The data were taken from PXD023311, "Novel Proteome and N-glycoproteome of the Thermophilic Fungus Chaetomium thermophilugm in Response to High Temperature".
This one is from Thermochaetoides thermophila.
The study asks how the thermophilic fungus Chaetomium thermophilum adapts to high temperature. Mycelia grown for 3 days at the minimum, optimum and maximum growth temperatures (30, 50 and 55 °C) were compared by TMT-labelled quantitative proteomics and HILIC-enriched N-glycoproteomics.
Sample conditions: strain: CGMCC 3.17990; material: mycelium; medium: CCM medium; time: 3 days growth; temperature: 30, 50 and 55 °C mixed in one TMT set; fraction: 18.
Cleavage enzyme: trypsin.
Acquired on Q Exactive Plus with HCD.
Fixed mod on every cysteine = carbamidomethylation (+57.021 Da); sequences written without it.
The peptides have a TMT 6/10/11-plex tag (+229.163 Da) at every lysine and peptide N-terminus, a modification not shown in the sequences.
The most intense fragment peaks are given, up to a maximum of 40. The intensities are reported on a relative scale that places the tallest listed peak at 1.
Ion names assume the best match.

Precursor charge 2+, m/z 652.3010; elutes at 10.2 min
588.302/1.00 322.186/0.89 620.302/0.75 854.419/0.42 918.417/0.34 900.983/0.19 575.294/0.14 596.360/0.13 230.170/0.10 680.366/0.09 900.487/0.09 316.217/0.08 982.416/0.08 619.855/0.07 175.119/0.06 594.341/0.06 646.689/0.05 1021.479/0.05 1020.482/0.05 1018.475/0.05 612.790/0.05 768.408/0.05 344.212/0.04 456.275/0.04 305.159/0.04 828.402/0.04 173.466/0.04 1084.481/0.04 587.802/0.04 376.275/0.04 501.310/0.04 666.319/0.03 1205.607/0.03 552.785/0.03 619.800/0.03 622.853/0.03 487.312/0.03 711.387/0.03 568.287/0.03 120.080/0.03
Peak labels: 175.119 y1+; 322.186 y2+; 666.319 y6+; 344.212 b1+; 982.416 b7+; 305.159 y2-NH3+; 918.417 b7-CH4SO+; 316.217 a1+; 620.302 prec-CH4SO++; 120.080 immonium F; 230.170 cleaved tag
Assignment: NM(ox)M(ox)AASDFR
Probability: 0.99
Runners-up: n/a
PTMs: oxidation on M2 and oxidation on M3 | Calculated monoisotopic mass: 1302.5899 Da | Precursor error: -1.9 ppm | Matched intensity: 45% | Backbone bonds with an ion: 4 of 8 | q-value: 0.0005 | From protein: Tubulin beta chain (CTHT_0041050, G0SA54) | Species: Chaetomium thermophilum